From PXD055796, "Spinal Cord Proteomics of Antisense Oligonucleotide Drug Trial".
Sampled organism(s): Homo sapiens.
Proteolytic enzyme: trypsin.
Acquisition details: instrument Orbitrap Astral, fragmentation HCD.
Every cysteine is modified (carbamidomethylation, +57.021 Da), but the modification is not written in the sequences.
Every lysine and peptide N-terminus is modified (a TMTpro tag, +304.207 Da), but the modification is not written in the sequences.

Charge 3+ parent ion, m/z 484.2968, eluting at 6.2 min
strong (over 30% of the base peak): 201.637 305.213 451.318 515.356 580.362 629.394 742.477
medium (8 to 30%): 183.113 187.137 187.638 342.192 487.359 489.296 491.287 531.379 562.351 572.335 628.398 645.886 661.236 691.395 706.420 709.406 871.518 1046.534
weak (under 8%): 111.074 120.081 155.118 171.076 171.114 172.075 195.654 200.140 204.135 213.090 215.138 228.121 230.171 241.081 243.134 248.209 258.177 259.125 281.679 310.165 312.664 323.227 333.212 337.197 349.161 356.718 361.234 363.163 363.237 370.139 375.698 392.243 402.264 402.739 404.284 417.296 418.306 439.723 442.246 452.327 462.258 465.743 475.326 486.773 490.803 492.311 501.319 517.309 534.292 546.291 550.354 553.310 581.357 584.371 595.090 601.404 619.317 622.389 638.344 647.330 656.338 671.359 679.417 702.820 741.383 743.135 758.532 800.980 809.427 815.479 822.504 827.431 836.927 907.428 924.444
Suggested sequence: PLNLEEK - fairly high, 90%
Modifications: only the fixed ones; Formula: C53[13C]14H113N11[15N]4O19; Calculated monoisotopic mass: 1449.8688 Da; Share of listed intensity explained: 45%; Order taken from the database: none
Labelled peaks: {"internal LE-CO": 215.138, "internal LE": 243.134, "y2-H2O++": 281.679, "cleaved tag": 305.213, "b1": 402.264, "y4-H2O++": 402.739, "y1": 451.318, "a2": 487.359, "b2": 515.356, "y2-H2O": 562.351, "y2": 580.362, "a3": 601.404, "b3": 629.394, "y3-H2O": 691.395, "y3": 709.406, "b4": 742.477, "y4": 822.504, "b5": 871.518}